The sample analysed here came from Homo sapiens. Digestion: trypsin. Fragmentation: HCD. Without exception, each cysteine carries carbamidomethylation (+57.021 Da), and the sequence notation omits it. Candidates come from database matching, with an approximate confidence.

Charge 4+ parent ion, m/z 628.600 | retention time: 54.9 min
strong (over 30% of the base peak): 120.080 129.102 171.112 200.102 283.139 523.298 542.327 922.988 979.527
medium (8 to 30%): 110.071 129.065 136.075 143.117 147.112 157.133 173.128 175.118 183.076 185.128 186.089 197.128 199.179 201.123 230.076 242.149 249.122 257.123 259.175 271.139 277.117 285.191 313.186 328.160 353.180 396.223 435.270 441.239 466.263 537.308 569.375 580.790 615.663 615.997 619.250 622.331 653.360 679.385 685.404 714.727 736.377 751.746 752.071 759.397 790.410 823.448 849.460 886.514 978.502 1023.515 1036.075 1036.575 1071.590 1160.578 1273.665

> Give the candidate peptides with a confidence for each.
{"LGAQALLGAAKMLLHSEQHPGQLK": 0.99}

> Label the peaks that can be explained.
immonium H at 110.071; int. GA at 129.065; y1-H2O at 129.102; a2 at 143.117; y1 at 147.112; int. AL-CO at 157.133; b2 at 171.112; int. AL at 185.128; int. AQ at 200.102; b3 at 242.149; int. GAQ at 257.123; int. AQA at 271.139; int. PGQ at 283.139; int. QAL at 313.186; int. GAQA at 328.160; b4-NH3 at 353.180; int. PGQL at 396.223; b5 at 441.239; b6-NH3 at 537.308; y5 at 542.327; y10²⁺ at 580.790; y17³⁺ at 615.663; y17³⁺+i at 615.997; y18³⁺ at 653.360; y6 at 679.385; y20³⁺ at 714.727; y13²⁺ at 759.397; y7-NH3 at 790.410; y14²⁺ at 823.448; y17²⁺ at 922.988; y18²⁺ at 979.527; y9 at 1023.515; y19²⁺ at 1036.075; y19²⁺+i at 1036.575; y20²⁺ at 1071.590; y10 at 1160.578; y11 at 1273.665